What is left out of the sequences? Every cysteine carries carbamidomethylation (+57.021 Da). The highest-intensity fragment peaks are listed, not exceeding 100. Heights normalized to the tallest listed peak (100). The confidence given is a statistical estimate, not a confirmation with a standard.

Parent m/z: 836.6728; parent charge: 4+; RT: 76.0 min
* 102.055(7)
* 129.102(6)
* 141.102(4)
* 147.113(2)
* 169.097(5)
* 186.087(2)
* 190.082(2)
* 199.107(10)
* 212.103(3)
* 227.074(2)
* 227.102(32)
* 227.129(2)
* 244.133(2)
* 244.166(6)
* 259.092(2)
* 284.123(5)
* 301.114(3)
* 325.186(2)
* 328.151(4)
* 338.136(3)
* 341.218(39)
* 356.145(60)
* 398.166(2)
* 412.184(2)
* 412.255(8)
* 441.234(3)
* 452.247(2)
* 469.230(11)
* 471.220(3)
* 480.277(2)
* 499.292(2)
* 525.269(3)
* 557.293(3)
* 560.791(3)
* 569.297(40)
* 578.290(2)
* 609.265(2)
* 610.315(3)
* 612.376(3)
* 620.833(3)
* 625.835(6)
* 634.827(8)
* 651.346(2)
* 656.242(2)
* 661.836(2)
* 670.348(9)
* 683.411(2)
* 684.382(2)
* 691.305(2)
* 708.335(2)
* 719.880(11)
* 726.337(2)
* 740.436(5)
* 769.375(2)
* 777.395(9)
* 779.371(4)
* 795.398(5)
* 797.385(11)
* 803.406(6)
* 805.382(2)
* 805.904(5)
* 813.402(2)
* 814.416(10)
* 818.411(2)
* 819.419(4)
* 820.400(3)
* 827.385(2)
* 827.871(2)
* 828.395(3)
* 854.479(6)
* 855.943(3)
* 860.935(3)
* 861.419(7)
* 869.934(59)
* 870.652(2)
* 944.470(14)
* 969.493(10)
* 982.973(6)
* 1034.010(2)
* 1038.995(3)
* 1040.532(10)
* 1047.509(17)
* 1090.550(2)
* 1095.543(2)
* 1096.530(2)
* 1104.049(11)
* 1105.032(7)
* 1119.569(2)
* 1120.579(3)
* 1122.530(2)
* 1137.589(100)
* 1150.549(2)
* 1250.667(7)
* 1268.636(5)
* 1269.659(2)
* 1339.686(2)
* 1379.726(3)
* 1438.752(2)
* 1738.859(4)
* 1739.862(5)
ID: KLEADKGSDPNIAVDGQPEELPADNGATVAPPK (0.99)
Chemical formula: C143H231N39O53
Precursor error: +1.2 ppm
Cleavages seen: 22 of 32
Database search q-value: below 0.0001
From protein: Endolytic murein transglycosylase (pabC, Q1MJ04)
Protein positions: 368-400
Protein's organism: Rhizobium johnstonii
Precursor neutral mass: 3342.662 Da
Fragment ions:
147.113,y1
244.166,y2
341.218,y3
412.255,y4
612.376,y6
683.411,y7
740.436,y8
854.479,y9
969.493,y10
1040.532,y11
1137.589,y12
569.297,y12++
1250.667,y13
625.835,y13++
1379.726,y14
803.406,y16++
557.293,b5
944.470,b9
578.290,b11++
1268.636,b12
634.827,b12++
1339.686,b13
670.348,b13++
1438.752,b14
719.880,b14++
777.395,b15++
805.904,b16++
1738.859,b17
869.934,b17++
982.973,b19++
1047.509,b20++
1104.049,b21++
129.102,y1-H2O
1119.569,y12-H2O
560.791,y12-NH3++
661.836,b13-NH3++
797.385,b16-NH3++
860.935,b17-H2O++
861.419,b17-NH3++
1038.995,b20-NH3++
1095.543,b21-NH3++
141.102,PA-CO internal
169.097,PA internal
186.087,GQ internal
199.107,PE-CO internal
212.103,PN internal
227.102,PE internal
259.092,EE internal
284.123,PAD internal
301.114,DGQ internal
325.186,PNI internal
338.136,PEE-H2O internal
356.145,PEE internal
398.166,DGQP internal
412.184,GQPE internal
469.230,PEEL internal
610.315,PNIAVD internal
102.055,imm. E
1739.862,b17 M+1

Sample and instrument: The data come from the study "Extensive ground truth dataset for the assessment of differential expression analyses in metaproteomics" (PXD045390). The peptides result from digestion with trypsin. Instrument: Orbitrap Exploris 480, HCD.